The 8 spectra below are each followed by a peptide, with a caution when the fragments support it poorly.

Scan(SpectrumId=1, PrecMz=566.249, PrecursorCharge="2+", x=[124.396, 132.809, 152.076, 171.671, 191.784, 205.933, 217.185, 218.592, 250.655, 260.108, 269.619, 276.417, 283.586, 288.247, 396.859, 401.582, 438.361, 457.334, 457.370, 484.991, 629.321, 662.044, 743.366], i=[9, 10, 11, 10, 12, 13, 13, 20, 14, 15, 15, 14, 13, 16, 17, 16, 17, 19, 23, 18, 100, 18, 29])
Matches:
* DGDTNPDEIR, probability 0.60
What each peak is: 629.321 (y5), 743.366 (y6)

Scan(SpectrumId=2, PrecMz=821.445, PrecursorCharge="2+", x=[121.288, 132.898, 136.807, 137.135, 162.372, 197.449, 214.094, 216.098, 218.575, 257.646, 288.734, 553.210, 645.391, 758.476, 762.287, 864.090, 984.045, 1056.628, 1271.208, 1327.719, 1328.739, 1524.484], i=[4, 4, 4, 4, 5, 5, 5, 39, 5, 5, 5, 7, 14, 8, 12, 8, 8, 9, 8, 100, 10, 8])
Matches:
* TNVPTNEQIASLNLK, probability 0.90
What each peak is: 645.391 (y6), 758.476 (y7), 1327.719 (y12), 216.098 (b2)

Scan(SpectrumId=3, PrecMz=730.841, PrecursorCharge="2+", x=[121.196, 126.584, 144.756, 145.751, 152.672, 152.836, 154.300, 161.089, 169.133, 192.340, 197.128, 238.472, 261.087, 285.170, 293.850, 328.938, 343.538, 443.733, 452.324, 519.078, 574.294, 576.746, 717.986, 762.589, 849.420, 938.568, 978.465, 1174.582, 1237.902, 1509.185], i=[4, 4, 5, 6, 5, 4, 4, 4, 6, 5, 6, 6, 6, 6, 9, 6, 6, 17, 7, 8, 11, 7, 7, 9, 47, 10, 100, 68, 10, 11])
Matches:
* DGNPVEFQENGVR, probability 0.90
What each peak is: 574.294 (y5), 849.420 (y7), 978.465 (y8), 1174.582 (y10), 169.133 (int(PV-CO)), 197.128 (int(PV))

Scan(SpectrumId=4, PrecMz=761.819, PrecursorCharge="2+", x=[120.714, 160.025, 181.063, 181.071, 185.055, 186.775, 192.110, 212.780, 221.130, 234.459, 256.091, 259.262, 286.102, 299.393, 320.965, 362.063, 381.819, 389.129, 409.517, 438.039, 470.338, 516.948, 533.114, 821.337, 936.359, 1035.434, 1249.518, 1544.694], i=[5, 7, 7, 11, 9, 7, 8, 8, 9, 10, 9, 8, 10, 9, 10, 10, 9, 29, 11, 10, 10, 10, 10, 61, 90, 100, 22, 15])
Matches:
* DSADVVDWEDSER, probability 0.90
What each peak is: 821.337 (y6), 936.359 (y7), 1035.434 (y8), 1249.518 (y10), 389.129 (b4), 185.055 (b2-H2O), 256.091 (b3-H2O)

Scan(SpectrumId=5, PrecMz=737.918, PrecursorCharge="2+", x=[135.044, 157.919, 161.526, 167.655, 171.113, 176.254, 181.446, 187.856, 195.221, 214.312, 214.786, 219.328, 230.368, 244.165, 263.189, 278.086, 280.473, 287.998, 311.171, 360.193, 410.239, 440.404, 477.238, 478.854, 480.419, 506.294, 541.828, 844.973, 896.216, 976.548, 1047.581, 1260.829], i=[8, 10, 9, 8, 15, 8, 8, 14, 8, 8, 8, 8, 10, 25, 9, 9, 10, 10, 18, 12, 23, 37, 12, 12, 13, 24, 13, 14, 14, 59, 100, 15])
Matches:
* AVGTVASASQFVLPK, probability 0.90
What each peak is: 244.165 (y2), 976.548 (y9), 1047.581 (y10), 171.113 (b2), 311.171 (b4-H2O), 410.239 (b5-H2O)

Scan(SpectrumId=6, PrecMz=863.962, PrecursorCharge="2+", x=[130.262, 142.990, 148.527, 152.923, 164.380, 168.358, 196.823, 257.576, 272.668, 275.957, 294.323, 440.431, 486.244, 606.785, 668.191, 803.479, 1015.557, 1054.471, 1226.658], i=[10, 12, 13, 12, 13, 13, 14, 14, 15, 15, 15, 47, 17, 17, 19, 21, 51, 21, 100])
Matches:
* ISVSNPNPDIVM(+15.99)VGIR, probability 0.60
What each peak is: 803.479 (y7), 1015.557 (y9), 1226.658 (y11)

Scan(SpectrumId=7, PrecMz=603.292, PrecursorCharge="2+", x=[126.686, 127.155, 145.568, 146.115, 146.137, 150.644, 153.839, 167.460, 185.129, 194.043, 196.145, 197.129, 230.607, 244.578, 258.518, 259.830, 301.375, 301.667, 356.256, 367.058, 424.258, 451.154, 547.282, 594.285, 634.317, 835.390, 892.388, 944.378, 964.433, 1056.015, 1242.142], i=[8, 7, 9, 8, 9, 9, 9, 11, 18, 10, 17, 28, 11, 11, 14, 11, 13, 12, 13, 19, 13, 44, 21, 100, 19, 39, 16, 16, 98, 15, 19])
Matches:
* QLESNSDSAVR, probability 0.90
What each peak is: 547.282 (y5), 634.317 (y6), 835.390 (y8), 964.433 (y9), 594.285 (parent-H2O^2)

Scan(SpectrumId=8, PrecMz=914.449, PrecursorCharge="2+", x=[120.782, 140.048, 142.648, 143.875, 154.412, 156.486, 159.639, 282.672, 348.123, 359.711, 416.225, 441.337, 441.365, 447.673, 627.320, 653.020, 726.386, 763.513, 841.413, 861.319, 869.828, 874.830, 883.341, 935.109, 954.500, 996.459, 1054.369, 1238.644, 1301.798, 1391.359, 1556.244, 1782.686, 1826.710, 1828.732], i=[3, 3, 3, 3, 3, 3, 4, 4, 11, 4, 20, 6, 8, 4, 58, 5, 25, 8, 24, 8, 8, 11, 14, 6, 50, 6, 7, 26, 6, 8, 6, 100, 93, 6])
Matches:
* MTDLEGNIIDVPNPSGR, probability 0.90
What each peak is: 416.225 (y4), 627.320 (y6), 726.386 (y7), 841.413 (y8), 954.500 (y9), 1238.644 (y12), 348.123 (b3)

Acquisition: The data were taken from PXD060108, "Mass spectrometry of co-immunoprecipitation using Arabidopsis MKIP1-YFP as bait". This one is from Arabidopsis thaliana. Peptides were generated by digestion with trypsin. The data come from Q Exactive. Fragment peaks have been charge-reduced to 1+ wherever their charge could be determined.